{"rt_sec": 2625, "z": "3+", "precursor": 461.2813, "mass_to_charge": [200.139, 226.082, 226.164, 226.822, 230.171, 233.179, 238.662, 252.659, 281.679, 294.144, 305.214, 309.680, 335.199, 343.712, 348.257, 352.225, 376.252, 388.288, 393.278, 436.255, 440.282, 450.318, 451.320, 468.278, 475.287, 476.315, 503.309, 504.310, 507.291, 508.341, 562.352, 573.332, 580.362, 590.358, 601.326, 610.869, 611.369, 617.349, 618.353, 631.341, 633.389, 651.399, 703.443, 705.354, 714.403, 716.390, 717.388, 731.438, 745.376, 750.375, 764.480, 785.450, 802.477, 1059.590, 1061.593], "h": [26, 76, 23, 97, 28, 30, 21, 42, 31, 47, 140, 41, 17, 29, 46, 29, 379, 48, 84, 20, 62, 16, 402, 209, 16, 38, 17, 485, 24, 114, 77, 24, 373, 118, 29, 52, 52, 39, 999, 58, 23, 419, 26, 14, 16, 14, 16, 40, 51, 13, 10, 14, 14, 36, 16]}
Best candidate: [TMTpro]-AQNIAEK[TMTpro] (prob. 50%) / [TMTpro]-AQNLAEK[TMTpro] (prob. 50%)
Peak assignments (top candidate): y1 451.320; y1(2+) 226.164; y2 580.362; y3 651.399; y4 764.480; b1 376.252; b2 504.310; b3 618.353; b4 731.438; b5 802.477; y2-H2O 562.352; y2-H2O(2+) 281.679; y3-H2O 633.389; b3-NH3 601.326; b5-NH3 785.450; a1 348.257; a2 476.315; a3 590.358; a4 703.443; whole tag 305.214

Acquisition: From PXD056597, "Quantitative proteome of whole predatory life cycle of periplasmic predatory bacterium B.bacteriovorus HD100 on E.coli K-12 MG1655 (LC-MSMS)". The sample material stems from Bdellovibrio bacteriovorus HD100. Protease: trypsin. MS used: Orbitrap Fusion Lumos.